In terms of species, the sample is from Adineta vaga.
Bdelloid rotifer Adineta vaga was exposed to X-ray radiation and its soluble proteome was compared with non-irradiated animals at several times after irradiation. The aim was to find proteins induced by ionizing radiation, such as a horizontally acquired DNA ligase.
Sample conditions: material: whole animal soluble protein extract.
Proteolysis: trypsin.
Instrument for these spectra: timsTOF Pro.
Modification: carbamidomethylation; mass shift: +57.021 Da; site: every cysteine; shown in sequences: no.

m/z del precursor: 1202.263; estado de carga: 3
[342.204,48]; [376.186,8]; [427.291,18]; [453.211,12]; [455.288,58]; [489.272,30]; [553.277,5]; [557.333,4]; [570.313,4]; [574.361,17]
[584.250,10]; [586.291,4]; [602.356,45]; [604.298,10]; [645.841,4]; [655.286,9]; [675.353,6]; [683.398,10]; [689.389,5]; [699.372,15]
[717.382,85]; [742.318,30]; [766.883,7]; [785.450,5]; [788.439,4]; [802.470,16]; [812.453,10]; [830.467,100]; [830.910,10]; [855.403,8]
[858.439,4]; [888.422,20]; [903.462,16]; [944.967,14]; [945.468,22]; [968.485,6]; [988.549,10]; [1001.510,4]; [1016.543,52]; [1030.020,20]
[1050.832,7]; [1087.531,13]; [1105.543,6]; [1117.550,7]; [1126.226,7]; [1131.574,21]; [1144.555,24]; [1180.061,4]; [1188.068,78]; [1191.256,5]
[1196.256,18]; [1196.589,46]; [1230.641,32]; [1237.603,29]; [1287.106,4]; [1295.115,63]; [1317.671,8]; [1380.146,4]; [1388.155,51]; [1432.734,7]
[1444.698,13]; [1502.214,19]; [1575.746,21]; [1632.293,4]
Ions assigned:
453.211 y3 +YDR
584.250 y4 +M
655.286 y5 +A
742.318 y6 +S
855.403 y7 +I
968.485 y8 +L
1105.543 y9 +H
553.277 y9++
766.883 y13++
830.910 y14++ +Q
888.422 y15++ +D
944.967 y16++ +L
1001.510 y17++ +L
1030.020 y18++ +G
1087.531 y19++ +D
1144.555 y20++ +N
1188.068 y21++ +S
1237.603 y22++ +V
1295.115 y23++ +D
1388.155 y24++ +W
1444.698 y25++ +L
1502.214 y26++ +D
1575.746 y27++ +F
1632.293 y28++ +I
1126.226 y29+++ +I
342.204 b3 +LDI
455.288 b4 +I
602.356 b5 +F
717.382 b6 +D
830.467 b7 +L
1016.543 b8 +W
1131.574 b9 +D
1230.641 b10 +V
1317.671 b11 +S
699.372 b6-H2O
812.453 b7-H2O
427.291 a4
574.361 a5
689.389 a6
802.470 a7
988.549 a8
1196.256 precursor-H2O+++
1196.589 precursor-NH3+++
376.186 int. IFD
489.272 int. DIIF
945.468 y16++ isotope
Assignment: LDIIFDLWDVSNDGLLDQNELAHLISAMYDR (near certain, 98%)
PTMs: none; Theoretical neutral mass: 3603.7555 Da; Cleavages seen: 24 of 30; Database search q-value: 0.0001; Measured neutral mass: 3603.767 Da